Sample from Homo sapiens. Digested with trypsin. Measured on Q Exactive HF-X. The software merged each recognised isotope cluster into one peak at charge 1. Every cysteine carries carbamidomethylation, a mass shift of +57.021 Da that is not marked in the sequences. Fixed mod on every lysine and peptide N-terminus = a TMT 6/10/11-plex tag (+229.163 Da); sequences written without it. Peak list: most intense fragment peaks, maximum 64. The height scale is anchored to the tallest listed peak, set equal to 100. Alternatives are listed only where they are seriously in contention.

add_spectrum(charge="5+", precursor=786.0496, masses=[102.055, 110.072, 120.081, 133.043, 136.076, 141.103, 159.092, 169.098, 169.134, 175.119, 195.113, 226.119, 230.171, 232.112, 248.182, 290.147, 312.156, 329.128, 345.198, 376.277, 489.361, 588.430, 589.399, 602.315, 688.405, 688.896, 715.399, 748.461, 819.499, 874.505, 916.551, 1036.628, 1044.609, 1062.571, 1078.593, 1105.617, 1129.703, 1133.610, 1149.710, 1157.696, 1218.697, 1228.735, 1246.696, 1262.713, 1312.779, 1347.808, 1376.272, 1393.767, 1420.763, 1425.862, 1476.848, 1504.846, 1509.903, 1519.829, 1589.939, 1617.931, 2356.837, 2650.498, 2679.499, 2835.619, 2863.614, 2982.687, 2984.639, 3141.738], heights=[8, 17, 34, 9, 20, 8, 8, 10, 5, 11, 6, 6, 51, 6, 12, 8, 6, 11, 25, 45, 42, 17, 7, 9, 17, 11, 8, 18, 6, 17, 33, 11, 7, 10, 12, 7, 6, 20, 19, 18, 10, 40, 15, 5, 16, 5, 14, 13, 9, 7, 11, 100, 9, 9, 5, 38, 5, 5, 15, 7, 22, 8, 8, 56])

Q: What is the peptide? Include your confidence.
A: N(deam)GKDLGLAFEIPPHMKNQALFPACVLK
Probability: 98%

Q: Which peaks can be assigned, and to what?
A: [(102.055, "immonium E"), (110.072, "immonium H"), (120.081, "immonium F"), (133.043, "immonium C(cam)"), (141.103, "int PA-CO"), (169.098, "int PA"), (195.113, "int PP"), (230.171, "cleaved tag"), (329.128, "int PAC"), (345.198, "b1"), (376.277, "y1"), (489.361, "y2"), (588.430, "y3"), (688.405, "b9 2+"), (748.461, "y4"), (819.499, "y5"), (874.505, "b4"), (916.551, "y6"), (1044.609, "b6"), (1129.703, "a7"), (1157.696, "b7"), (1228.735, "b8"), (1376.272, "y20-H2O 2+"), (1476.848, "a10"), (1504.846, "b10"), (1589.939, "a11"), (1617.931, "b11"), (2679.499, "b18"), (2835.619, "a20"), (2863.614, "b20")]